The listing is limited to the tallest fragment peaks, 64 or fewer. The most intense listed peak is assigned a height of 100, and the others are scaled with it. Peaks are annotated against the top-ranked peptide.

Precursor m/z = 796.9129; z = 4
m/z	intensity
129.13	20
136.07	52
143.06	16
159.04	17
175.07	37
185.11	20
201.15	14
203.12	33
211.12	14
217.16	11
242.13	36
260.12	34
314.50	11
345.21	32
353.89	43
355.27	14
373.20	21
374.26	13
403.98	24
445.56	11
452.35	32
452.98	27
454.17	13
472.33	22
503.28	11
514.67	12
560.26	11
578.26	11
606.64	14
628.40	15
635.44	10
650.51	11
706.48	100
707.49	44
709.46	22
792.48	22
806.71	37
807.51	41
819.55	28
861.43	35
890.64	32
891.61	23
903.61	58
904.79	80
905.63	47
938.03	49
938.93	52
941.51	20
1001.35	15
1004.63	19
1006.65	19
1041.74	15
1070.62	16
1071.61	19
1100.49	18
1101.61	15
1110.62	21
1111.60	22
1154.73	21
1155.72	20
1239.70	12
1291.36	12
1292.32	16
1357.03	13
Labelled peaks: 175.07 -> y1 +R, 345.21 -> y3 +IG, 1154.73 -> y11, 1357.03 -> y13 +CV, 861.43 -> y16^2 +AMY, 938.93 -> y18^2 +PG, 260.12 -> b3 +SGD, 373.20 -> b4 +I, 706.48 -> b7 +PVH, 353.89 -> b7^2, 819.55 -> b8 +L, 242.13 -> b3-H2O, 355.27 -> b4-H2O, 792.48 -> prec-H2O^4, 136.07 -> immonium Y, 707.49 -> b7+i, 1155.72 -> y11+i
Peptide: SGDIPVHLETMEPGAMYCVKAQALVKAIGR (probable, 90%); or TTGIVMDSGDGVTHTVPIYEGYALPHAILR with an M+1 precursor (outside chance, 5%)
PTMs: none
Monoisotopic mass: 3183.6243 Da
Precursor mass error: -0.6 ppm
Bonds covered: 10 of 29
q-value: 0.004
Protein match: Interleukin 20 receptor beta (Il20rb, E9Q9A6)
Protein positions: 180-209
Taxon: Mus musculus

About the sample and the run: The sample material stems from Mus musculus. Recorded for this sample: strain: TX1072 female embryonic stem cell line or derived clone; material: embryonic stem cell nuclear extract; extract: anti-FLAG immunoprecipitation, on-bead digest. Proteins were digested with trypsin. Fragmentation by HCD; spectra measured on Orbitrap Fusion. Fragments were measured at unit resolution, so match them within 0.5 m/z.